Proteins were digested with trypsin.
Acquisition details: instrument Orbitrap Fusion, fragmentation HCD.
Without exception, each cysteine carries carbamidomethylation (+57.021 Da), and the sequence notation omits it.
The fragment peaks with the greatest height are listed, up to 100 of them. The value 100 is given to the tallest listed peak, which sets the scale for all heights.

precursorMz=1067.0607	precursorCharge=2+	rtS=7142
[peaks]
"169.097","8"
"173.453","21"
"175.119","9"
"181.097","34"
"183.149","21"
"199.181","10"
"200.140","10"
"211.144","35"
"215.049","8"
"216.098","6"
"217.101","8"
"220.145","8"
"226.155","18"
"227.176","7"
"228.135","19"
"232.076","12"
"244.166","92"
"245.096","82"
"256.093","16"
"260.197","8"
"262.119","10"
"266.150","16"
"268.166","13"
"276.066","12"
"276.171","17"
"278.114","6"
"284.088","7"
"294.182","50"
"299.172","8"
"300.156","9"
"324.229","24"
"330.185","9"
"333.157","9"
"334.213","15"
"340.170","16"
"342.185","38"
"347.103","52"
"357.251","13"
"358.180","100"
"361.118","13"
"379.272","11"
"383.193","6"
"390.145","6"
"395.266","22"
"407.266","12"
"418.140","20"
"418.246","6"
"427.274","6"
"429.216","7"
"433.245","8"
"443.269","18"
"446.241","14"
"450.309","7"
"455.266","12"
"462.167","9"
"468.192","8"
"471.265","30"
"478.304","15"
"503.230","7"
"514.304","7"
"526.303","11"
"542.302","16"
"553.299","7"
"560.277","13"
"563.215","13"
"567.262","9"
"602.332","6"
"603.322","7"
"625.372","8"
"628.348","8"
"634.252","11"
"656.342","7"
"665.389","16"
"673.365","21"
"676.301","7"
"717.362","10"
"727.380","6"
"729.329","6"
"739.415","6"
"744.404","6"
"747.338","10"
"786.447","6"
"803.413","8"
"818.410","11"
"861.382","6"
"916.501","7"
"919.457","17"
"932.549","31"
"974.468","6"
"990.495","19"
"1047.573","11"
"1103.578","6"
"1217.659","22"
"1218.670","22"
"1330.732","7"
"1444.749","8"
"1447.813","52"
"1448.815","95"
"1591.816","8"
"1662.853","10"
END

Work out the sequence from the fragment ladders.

The neutral mass is 2132.107 Da for the 2+ precursor at m/z 1067.0607.

The y-ion series, read from the C-terminus, with a start of 19.018 (water plus a proton):
y2 244.166: +225.148 = tentatively K + P, order unknown
y3 357.251: +113.085 = L/I
y5 603.322: +246.071 = tentatively D + M, order unknown
y6 717.362: +114.040 = N
y7 818.410: +101.048 = T
y8 919.457: +101.047 = T
y9 990.495: +71.038 = A
y10 1103.578: +113.083 = L/I
y? 1444.749: +341.171 = an unassigned stretch
y? 1591.816: +147.067 = F
y? 1662.853: +71.037 = A
MH+ exceeds the last y ion by 470.26, corresponding to an unassigned stretch

b ions: N-terminus first, starting mass one proton (1.007):
b2 245.096: +244.089 = tentatively D + E, or M(+15.99) + P, order unknown
b3 358.180: +113.084 = L/I
b4 471.265: +113.085 = L/I
b5 542.302: +71.037 = A
b7 803.413: +261.111 = tentatively F + N, order unknown
b8 916.501: +113.088 = L/I

The complement of y 1444.749 lies 114.04 from b 803.413: N
The complement of y 1103.578 lies 114.04 from b 916.501: N

Putting the steps together: [244.089 Da]LLAFNLNLATTN[246.071 Da]L[225.148 Da]. This is not a full sequence. L stands for leucine or isoleucine, which have the same mass.

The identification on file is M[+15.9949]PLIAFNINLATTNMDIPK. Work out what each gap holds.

M[+15.9949]P weighs 244.088, for the gap of 244.089.
MD weighs 246.067, for the gap of 246.071.
PK weighs 225.148, for the gap of 225.148.
The whole peptide comes to 2132.101 Da, against 2132.107 measured.

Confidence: secure, 99%
What each peak is: 181.10 b2-CH4SO; 217.10 a2; 226.16 y2-H2O; 244.17 y2; 245.10 b2; 294.18 b3-CH4SO; 299.17 internal NLA; 324.23 internal PLI; 330.19 a3; 333.16 internal AFN; 340.17 b3-H2O; 357.25 y3; 358.18 b3; 361.12 internal NMD; 395.27 internal PLIA; 407.27 b4-CH4SO; 443.27 a4; 446.24 internal IAFN; 455.27 internal NINL; 462.17 internal TNMD; 471.27 b4; 478.30 b5-CH4SO; 514.30 a5; 542.30 b5; 603.32 y5; 625.37 b6-CH4SO; 717.36 y6; 739.42 b7-CH4SO; 803.41 b7; 818.41 y7; 916.50 b8; 919.46 y8; 990.50 y9; 1103.58 y10; 1444.75 y13; 1591.82 y14; 1662.85 y15